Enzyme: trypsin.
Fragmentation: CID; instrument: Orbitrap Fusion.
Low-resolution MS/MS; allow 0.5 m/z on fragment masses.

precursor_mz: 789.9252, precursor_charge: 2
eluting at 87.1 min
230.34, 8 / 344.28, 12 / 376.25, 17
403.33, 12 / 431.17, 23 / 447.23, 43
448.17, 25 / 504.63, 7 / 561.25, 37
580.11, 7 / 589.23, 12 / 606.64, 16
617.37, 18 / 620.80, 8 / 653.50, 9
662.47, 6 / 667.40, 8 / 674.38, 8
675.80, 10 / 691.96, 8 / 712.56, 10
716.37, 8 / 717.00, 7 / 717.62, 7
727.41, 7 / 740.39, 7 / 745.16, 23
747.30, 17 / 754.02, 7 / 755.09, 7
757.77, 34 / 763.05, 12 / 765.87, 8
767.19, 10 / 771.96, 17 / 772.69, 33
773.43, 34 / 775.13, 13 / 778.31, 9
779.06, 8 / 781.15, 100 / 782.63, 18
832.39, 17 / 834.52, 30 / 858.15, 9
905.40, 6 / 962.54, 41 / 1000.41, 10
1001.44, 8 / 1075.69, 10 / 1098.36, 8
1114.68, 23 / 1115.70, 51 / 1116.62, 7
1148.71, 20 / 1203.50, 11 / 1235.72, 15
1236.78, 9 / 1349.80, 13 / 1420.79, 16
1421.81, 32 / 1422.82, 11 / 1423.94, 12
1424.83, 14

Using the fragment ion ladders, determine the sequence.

The precursor is at m/z 789.9252, its charge is 2+, and its neutral mass is 1577.836 Da.

The y series goes from the C-terminus, and its starting value is water plus a proton (19.018):
y1 376.25: +357.23 = K(+229.16)
y3 561.25: +185.00 = tentatively A + N, or G + Q, order unknown
y4 747.30: +186.05 = W
y5 834.52: +87.22 = S
y6 905.40: +70.88 = A
y7 962.54: +57.14 = G
y8 1148.71: +186.17 = W
y9 1235.72: +87.01 = S
From the final y ion to the full peptide (MH+): 343.12 = N with the terminal +229.16

Reading the b ions from the N-terminus, with a proton (1.007) as the start:
b1 344.28: +343.27 = N with the terminal +229.16
b2 431.17: +86.89 = S
b3 617.37: +186.20 = W
b4 674.38: +57.01 = G
b5 745.16: +70.78 = A
b6 832.39: +87.23 = S
b8 1075.69: +243.30 = tentatively D + Q, or E + N, or G + W, or R + S, order unknown
b9 1203.50: +127.81 = Q
Gap from the last b ion to MH+ - H2O: 357.33 = K(+229.16)

The complement of y 561.25 lies 57.09 from b 1075.69: G

The matched sequence, (+229.16)-NSWGASWGQK(+229.16), has a theoretical mass of 1577.836 Da.

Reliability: 99%
Fragment matches: 344.28 is b1; 376.25 is y1; 403.33 is a2; 431.17 is b2; 561.25 is y3; 589.23 is a3; 617.37 is b3; 674.38 is b4; 727.41 is b5-H2O; 745.16 is b5; 747.30 is y4; 781.15 is precursor-H2O++; 832.39 is b6; 834.52 is y5; 905.40 is y6; 962.54 is y7; 1000.41 is b7-H2O; 1075.69 is b8; 1148.71 is y8; 1203.50 is b9; 1235.72 is y9; 1236.78 is y9 13C